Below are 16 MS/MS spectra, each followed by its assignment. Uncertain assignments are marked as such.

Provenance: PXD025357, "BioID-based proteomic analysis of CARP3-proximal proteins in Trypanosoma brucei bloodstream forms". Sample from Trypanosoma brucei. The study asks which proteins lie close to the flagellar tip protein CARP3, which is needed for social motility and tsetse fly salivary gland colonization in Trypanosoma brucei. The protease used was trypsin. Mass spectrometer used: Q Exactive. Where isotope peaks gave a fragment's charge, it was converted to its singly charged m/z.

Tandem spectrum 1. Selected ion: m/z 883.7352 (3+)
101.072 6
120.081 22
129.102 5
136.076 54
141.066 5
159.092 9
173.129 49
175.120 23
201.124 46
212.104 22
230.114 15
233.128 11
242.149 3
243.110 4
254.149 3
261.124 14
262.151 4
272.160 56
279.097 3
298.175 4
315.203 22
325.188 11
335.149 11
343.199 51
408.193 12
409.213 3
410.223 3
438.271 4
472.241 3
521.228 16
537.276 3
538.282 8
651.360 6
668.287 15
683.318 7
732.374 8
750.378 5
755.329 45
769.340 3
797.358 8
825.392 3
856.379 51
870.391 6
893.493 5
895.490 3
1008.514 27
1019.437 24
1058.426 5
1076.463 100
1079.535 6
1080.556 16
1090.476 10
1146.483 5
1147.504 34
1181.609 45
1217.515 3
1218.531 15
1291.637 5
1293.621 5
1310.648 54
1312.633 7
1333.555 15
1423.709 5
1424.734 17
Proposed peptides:
1. TVAAPYFFQNYDAAGYTSFWC[+71.0371]R	0.35
Identified fragments: 175.120 y1, 769.340 y5, 870.391 y6, 1090.476 y8, 201.124 b2, 272.160 b3, 343.199 b4, 750.378 b7, 254.149 b3-H2O, 325.188 b4-H2O, 732.374 b7-H2O, 173.129 a2, 315.203 a4, 242.149 internal-VAA, 408.193 internal-PYF, 683.318 internal-PYFFQ, 797.358 internal-PYFFQN, 101.072 immonium Q, 120.081 immonium F, 136.076 immonium Y, 159.092 immonium W

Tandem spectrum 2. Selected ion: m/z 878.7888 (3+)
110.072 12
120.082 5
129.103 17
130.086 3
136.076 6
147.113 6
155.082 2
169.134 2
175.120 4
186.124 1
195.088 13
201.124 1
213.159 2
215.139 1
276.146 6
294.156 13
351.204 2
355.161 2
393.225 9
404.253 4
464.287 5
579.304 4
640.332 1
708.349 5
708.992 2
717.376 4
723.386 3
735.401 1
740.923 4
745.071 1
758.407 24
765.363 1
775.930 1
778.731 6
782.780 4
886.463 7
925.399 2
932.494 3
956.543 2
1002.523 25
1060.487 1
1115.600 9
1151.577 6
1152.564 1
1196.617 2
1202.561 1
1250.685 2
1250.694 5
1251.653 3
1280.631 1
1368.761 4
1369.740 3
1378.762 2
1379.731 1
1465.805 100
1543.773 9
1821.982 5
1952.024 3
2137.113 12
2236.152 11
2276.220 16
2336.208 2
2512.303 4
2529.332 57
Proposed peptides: unidentified

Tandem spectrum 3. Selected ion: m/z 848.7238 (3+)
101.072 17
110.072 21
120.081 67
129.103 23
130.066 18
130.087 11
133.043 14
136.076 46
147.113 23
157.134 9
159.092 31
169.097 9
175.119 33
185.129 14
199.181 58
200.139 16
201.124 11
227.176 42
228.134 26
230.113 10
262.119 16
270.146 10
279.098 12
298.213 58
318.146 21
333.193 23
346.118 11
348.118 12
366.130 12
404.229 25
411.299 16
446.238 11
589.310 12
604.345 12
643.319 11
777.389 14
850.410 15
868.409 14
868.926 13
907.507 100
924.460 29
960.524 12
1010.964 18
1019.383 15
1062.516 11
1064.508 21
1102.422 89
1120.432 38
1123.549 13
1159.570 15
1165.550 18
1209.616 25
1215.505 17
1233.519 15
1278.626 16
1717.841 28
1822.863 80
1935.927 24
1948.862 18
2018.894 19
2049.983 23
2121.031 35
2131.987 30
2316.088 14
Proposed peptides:
1. FNC[+57.0215]ANISSNLC[+57.0215]SLHFMSLAAER at M+2	0.60
2. FNC[+57.0215]AN[+0.9840]ISSNLC[+57.0215]SLHFMSLAAER at M+1	0.25
The 1 Da shift has two readings: isotope or deamidation.
Protein's organism: Trypanosoma brucei
Identified fragments (best match): 175.119 y1, 446.238 y4, 777.389 y7, 924.460 y8, 868.409 y15^2, 1822.863 y16, 1935.927 y17, 2049.983 y18, 2121.031 y19, 262.119 b2, 1717.841 y15-H2O, 346.118 internal-NC[+57.0215]A, 110.072 immonium H, 120.081 immonium F, 133.043 immonium C(cam)

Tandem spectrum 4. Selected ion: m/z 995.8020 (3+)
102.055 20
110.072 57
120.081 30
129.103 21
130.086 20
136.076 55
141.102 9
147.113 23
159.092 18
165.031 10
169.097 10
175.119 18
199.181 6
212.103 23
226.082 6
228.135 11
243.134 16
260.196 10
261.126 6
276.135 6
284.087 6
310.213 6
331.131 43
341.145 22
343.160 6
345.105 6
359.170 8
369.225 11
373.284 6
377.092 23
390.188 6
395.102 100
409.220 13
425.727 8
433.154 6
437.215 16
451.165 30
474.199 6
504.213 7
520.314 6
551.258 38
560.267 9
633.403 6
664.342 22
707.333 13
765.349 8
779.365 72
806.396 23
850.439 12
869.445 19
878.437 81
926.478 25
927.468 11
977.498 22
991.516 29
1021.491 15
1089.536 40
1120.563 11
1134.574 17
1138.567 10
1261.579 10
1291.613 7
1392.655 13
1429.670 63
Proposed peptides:
1. HFFQFVTNLEEYPAGDYGPSSFYIR at M+1	0.99
Molecular formula: C142H190N32O40
Matched intensity: 35%
Protein's organism: Trypanosoma brucei
Identified fragments: 175.119 y1, 869.445 y7, 926.478 y8, 1089.536 y9, 1261.579 y11, 1429.670 y13, 560.267 b4, 707.333 b5, 806.396 b6, 1021.491 b8, 1134.574 b9, 1392.655 b11, 341.145 internal-PAGD, 102.055 immonium E, 110.072 immonium H, 120.081 immonium F, 136.076 immonium Y

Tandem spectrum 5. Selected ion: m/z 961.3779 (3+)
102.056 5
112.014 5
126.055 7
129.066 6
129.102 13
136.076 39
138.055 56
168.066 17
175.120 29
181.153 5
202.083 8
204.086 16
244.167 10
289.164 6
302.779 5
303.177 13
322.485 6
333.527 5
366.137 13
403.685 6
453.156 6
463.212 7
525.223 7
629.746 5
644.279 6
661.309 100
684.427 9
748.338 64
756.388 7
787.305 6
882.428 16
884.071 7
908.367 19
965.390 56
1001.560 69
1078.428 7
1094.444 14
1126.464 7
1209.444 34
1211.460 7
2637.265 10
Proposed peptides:
1. NSAGAAM[+15.9949]GQC[+57.0215]IEESSYDEGC[+57.0215]SPTC[+57.0215]GAR at M+1	0.80
Identified fragments: 175.120 y1, 303.177 y3, 463.212 y4, 661.309 y6, 748.338 y7, 908.367 y8, 965.390 y9, 1094.444 y10, 1209.444 y11, 202.083 b2, 644.279 y6-NH3, 787.305 b9-NH3, 129.066 internal-AG, 102.056 immonium E, 136.076 immonium Y

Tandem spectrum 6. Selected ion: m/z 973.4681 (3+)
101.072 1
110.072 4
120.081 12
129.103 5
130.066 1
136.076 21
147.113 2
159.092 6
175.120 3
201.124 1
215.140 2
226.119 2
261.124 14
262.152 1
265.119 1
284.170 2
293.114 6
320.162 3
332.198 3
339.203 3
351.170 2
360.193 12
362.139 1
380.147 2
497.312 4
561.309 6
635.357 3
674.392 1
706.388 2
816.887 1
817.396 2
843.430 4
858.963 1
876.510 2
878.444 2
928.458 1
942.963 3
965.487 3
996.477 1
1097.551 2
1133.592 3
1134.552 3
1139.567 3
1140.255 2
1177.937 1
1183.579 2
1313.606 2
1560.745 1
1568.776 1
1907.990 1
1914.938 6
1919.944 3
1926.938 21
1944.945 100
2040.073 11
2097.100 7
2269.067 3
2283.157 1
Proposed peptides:
1. GVYESIYNATWGYVESGHNDLPLGM[+15.9949]K at M+2	0.85
2. GVYESIYN[+0.9840]ATWGYVESGHNDLPLGM[+15.9949]K at M+1	0.05
The 1 Da shift has two readings: isotope or deamidation.
Molecular formula: C131H190N32O42S
Matched intensity: 25%
Identified fragments (best match): 147.113 y1, 351.170 y3, 561.309 y5, 674.392 y6, 1097.551 y10, 1313.606 y12, 816.887 y15^2, 320.162 b3, 497.312 y5-CH4SO, 1568.776 y15-CH4SO, 1926.938 y18-CH4SO, 129.103 a2, 110.072 immonium H, 136.076 immonium Y, 159.092 immonium W, 817.396 y15^2 iso1

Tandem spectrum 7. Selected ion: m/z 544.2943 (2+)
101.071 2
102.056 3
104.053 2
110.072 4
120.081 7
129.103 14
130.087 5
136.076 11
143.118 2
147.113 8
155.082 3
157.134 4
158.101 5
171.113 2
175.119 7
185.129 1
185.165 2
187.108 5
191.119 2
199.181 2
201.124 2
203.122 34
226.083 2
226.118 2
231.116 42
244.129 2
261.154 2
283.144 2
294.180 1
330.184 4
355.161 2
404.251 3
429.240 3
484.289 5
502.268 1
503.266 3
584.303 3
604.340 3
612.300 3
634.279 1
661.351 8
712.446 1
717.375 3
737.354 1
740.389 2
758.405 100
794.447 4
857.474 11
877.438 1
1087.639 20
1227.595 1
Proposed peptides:
1. MVVPGAESGLK	0.99
Molecular formula: C47H82N12O15S
Matched intensity: 69%
Protein's organism: Trypanosoma brucei
Identified fragments: 147.113 y1, 404.251 y4, 661.351 y7, 758.405 y8, 857.474 y9, 429.240 y9^2, 231.116 b2, 330.184 b3, 129.103 y1-H2O, 130.087 y1-NH3, 740.389 y8-H2O, 203.122 a2, 143.118 internal-GL-CO, 155.082 internal-PG, 171.113 internal-GL, 226.118 internal-PGA, 355.161 internal-PGAE, 102.056 immonium E, 104.053 immonium M

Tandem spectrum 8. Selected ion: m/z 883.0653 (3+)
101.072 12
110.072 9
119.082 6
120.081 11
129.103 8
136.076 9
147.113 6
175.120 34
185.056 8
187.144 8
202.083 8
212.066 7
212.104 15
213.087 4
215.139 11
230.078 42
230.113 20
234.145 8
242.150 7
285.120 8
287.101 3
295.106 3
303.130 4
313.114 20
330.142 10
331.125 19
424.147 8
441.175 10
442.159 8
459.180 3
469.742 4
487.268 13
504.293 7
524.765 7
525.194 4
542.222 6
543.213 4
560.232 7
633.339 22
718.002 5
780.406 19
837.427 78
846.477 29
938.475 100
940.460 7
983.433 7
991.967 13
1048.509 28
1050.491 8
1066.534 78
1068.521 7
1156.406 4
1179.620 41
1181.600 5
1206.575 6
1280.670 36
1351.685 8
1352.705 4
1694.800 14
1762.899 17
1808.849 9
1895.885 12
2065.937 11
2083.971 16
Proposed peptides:
1. NGVGLEHTQNN[+0.9840]EM[+15.9949]C[+57.0215]EAPGMTLLSK	0.40
2. NGVGLEHTQNNEM[+15.9949]C[+57.0215]EAPGMTLLSK at M+1	0.10
3. N[+0.9840]GVGLEHTQNNEM[+15.9949]C[+57.0215]EAPGMTLLSK	0.10
The 1 Da shift has two readings: isotope or deamidation.
Identified fragments (best match): 147.113 y1, 234.145 y2, 846.477 y8, 1206.575 y11, 1050.491 b10, 129.103 y1-H2O, 101.072 immonium Q, 110.072 immonium H

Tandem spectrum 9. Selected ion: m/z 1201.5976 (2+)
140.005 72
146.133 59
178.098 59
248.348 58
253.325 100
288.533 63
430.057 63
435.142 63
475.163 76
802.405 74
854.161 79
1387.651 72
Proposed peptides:
1. DTEEVTQQIAEILEGDEALAAR at M+1	0.35
Identified fragments: 802.405 y8, 475.163 b4

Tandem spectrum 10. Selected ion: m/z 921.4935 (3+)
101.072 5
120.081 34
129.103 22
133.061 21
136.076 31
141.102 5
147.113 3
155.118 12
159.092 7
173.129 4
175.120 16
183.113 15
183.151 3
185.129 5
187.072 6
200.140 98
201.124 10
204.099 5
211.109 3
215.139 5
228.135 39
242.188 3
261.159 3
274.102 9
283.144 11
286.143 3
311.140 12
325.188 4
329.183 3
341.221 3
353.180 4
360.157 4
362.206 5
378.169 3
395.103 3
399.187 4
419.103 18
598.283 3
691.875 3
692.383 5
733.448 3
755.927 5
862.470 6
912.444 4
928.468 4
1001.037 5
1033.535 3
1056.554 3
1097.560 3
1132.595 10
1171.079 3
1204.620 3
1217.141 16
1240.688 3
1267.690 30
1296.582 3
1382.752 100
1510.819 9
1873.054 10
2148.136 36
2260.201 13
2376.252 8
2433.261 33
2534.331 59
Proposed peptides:
1. NLTGDLFETFLKPYFLEAYRPVK at M+1	0.90
Molecular formula: C133H197N29O35
Matched intensity: 73%
Protein's organism: Trypanosoma brucei
Identified fragments: 147.113 y1, 733.448 y6, 862.470 y7, 1382.752 y11, 691.875 y11^2, 1510.819 y12, 755.927 y12^2, 1001.037 y16^2, 2148.136 y17, 2376.252 y19, 2433.261 y20, 1217.141 y20^2, 2534.331 y21, 1267.690 y21^2, 228.135 b2, 329.183 b3, 129.103 y1-H2O, 211.109 b2-NH3, 200.140 a2, 215.139 internal-LT, 242.188 internal-LK, 261.159 internal-LF, 274.102 internal-TGD, 283.144 internal-YF-CO, 311.140 internal-YF, 362.206 internal-TFL, 120.081 immonium F, 136.076 immonium Y, 692.383 y11^2 iso1

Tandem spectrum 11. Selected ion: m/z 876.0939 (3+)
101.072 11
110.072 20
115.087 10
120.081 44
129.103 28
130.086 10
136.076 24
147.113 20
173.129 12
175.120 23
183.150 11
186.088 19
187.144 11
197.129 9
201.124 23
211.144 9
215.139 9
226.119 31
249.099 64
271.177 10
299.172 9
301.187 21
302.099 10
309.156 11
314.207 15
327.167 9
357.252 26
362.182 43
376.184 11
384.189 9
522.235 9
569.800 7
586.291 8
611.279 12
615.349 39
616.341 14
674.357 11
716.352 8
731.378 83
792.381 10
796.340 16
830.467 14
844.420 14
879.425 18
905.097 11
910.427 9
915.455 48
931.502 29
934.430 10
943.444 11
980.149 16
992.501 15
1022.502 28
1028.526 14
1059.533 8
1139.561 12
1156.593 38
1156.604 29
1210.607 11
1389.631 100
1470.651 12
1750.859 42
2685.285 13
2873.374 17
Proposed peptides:
1. SEWHQQLLN[+0.9840]GEFPQTVGGGIGQSR	0.85
Molecular formula: C114H172N34O38
Matched intensity: 29%
Protein's organism: Trypanosoma brucei
Identified fragments: 175.120 y1, 674.357 y7, 731.378 y8, 931.502 y10, 1059.533 y11, 1156.604 y12, 796.340 b6, 1022.502 b8, 1470.651 b12, 1139.561 y12-NH3, 569.800 y12-H2O^2, 299.172 internal-IGQ, 302.099 internal-N[+0.9840]GE, 309.156 internal-PQT-H2O, 327.167 internal-PQT, 101.072 immonium Q, 110.072 immonium H, 120.081 immonium F

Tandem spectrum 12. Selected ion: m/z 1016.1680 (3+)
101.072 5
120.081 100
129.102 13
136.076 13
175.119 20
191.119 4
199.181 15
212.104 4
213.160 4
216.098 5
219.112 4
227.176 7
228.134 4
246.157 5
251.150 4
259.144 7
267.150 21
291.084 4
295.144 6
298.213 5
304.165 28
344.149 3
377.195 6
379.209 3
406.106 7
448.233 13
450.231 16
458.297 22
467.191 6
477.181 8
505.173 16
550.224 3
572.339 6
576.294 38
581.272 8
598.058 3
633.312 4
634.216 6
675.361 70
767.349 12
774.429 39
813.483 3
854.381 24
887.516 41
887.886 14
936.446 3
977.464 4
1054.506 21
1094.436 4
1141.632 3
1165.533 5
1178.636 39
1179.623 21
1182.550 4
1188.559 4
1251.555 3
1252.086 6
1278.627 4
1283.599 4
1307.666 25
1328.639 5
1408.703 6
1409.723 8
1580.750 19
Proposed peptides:
1. C[+57.0215]LGFMYLKGVFFGDTEYQLVVQAMAR at M+3	0.90
Molecular formula: C140H211N33O37S3
Matched intensity: 60%
Identified fragments: 175.119 y1, 246.157 y2, 377.195 y3, 448.233 y4, 576.294 y5, 675.361 y6, 774.429 y7, 887.516 y8, 1178.636 y10, 1307.666 y11, 1580.750 y14, 379.209 y7-NH3^2, 213.160 internal-LV, 228.134 internal-VQ, 267.150 internal-FF-CO, 295.144 internal-FF, 304.165 internal-GVF, 467.191 internal-FFGD, 101.072 immonium Q, 120.081 immonium F, 136.076 immonium Y

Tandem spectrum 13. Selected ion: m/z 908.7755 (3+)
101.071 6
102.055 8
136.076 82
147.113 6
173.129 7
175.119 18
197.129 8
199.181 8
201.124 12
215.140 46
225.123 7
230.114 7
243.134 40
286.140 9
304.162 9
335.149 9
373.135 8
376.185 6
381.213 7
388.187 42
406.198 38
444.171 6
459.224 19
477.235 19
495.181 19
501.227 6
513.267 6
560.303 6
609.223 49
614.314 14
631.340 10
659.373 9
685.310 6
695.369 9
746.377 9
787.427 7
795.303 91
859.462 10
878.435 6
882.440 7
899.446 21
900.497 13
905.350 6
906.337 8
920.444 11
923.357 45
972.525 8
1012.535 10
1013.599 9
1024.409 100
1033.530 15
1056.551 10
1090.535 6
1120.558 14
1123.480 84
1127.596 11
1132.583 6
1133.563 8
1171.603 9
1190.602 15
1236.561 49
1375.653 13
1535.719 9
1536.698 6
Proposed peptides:
1. EIYAPTSINTVADIIVTQWNC[+57.0215]C[+57.0215]R	0.75
Identified fragments: 175.119 y1, 335.149 y2, 495.181 y3, 609.223 y4, 795.303 y5, 923.357 y6, 1024.409 y7, 1123.480 y8, 1236.561 y9, 1535.719 y12, 243.134 b2, 406.198 b3, 477.235 b4, 1090.535 b10, 906.337 y6-NH3, 225.123 b2-H2O, 388.187 b3-H2O, 459.224 b4-H2O, 1171.603 b11-H2O, 102.055 a1, 215.140 a2, 173.129 internal-SI-CO, 201.124 internal-SI, 230.114 internal-TQ, 286.140 internal-PTS, 513.267 internal-PTSIN, 614.314 internal-PTSINT, 101.071 immonium Q, 136.076 immonium Y

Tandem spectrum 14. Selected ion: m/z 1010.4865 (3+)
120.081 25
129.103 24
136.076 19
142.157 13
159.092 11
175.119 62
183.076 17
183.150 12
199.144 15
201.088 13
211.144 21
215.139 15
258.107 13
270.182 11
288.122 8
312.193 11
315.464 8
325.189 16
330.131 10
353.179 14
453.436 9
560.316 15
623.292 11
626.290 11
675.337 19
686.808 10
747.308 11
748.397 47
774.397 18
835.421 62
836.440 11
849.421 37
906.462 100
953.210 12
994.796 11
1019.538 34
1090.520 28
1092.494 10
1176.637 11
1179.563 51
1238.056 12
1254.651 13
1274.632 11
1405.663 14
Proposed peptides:
1. VVAFDLEPITPMTC[+57.0215]GFAC[+57.0215]LASSTGNTLR at M+1	0.90
Molecular formula: C131H210N34O42S3
Matched intensity: 55%
Protein's organism: Trypanosoma brucei
Identified fragments: 175.119 y1, 560.316 y5, 748.397 y7, 835.421 y8, 906.462 y9, 1019.538 y10, 1179.563 y11, 199.144 b2, 270.182 b3, 774.397 b7, 183.150 internal-PI-CO, 211.144 internal-PI, 215.139 internal-IT, 312.193 internal-PIT, 120.081 immonium F

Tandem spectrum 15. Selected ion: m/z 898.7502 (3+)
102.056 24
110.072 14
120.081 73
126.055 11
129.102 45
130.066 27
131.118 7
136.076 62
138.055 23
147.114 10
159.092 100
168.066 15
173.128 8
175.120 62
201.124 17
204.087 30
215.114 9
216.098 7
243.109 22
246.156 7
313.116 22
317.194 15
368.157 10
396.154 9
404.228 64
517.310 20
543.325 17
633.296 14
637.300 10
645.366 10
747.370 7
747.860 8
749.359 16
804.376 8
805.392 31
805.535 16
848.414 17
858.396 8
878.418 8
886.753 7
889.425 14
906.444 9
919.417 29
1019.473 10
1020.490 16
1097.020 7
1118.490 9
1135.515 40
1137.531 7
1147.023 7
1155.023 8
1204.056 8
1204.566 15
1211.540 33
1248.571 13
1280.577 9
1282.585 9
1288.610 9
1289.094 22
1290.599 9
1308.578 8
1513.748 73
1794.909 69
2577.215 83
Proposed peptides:
1. KFSNVNNDYELSFDNTC[+57.0215]QISAAR at M+1	0.99
Molecular formula: C114H173N33O41S
Matched intensity: 37%
Protein's organism: Trypanosoma brucei
Identified fragments: 175.120 y1, 246.156 y2, 317.194 y3, 404.228 y4, 517.310 y5, 645.366 y6, 805.392 y7, 906.444 y8, 1020.490 y9, 1135.515 y10, 1282.585 y11, 919.417 b8, 1211.540 b10, 889.425 y8-NH3, 1118.490 y10-NH3, 102.056 immonium E, 120.081 immonium F, 136.076 immonium Y

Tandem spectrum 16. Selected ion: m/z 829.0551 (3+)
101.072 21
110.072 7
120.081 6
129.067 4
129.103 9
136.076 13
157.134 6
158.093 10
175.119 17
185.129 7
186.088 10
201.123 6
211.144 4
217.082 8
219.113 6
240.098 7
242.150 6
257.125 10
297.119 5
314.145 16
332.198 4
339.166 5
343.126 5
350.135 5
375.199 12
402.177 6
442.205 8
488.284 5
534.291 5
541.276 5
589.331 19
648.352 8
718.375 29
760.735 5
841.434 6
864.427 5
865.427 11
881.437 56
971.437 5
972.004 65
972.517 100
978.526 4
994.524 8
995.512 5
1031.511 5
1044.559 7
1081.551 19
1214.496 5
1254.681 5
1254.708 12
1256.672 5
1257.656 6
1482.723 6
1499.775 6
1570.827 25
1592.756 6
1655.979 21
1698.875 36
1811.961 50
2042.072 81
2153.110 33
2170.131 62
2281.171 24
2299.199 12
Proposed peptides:
1. GSSELQC[+57.0215]LQTN[+0.9840]GQSLYETIAER	0.80
Identified fragments: 175.119 y1, 375.199 y3, 488.284 y4, 589.331 y5, 718.375 y6, 881.437 y7, 994.524 y8, 1081.551 y9, 541.276 y9^2, 1482.723 y13, 158.093 y1-NH3, 1592.756 y14-H2O, 343.126 b4-H2O, 101.072 immonium Q, 136.076 immonium Y